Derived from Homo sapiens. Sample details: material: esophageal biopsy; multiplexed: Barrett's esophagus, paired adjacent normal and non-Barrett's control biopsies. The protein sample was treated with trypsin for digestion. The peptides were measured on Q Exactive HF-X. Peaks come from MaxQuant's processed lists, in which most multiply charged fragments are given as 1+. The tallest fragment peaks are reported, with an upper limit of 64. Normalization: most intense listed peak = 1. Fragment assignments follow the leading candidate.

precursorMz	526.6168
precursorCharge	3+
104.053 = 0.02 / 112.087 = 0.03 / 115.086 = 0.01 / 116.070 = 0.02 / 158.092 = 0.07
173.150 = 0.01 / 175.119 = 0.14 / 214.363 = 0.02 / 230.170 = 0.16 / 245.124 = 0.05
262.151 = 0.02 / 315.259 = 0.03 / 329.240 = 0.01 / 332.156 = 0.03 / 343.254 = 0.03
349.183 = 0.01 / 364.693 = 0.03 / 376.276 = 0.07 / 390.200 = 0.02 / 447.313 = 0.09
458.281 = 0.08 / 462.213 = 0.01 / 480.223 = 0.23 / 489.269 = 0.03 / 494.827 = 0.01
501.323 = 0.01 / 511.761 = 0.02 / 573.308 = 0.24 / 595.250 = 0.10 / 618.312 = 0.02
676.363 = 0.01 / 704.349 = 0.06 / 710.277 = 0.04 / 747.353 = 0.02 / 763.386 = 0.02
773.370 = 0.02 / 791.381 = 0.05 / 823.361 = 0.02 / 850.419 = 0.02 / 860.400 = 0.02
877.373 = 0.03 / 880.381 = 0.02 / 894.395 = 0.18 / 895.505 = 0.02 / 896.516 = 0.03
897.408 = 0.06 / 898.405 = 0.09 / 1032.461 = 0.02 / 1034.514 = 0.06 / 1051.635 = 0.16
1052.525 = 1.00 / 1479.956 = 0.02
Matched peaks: y1 +K[TMT6plex] 376.276, y2 +A 447.313, b1 +[TMT6plex]-C[Carbamidomethyl] 390.200, b2 +V 489.269, b3 +E 618.312, b4 +E 747.353, b7 +NNG 1032.461, tag ion 230.170
ID: [TMT6plex]-C[Carbamidomethyl]VEENNGVAK[TMT6plex] (90%)
Monoisotopic mass: 1576.8285 Da; Explained intensity: 12%; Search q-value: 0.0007; Protein match: Neutral amino acid transporter B(0) (SLC1A5, Q15758); Protein positions: 363-372; Neutral mass: 1576.829 Da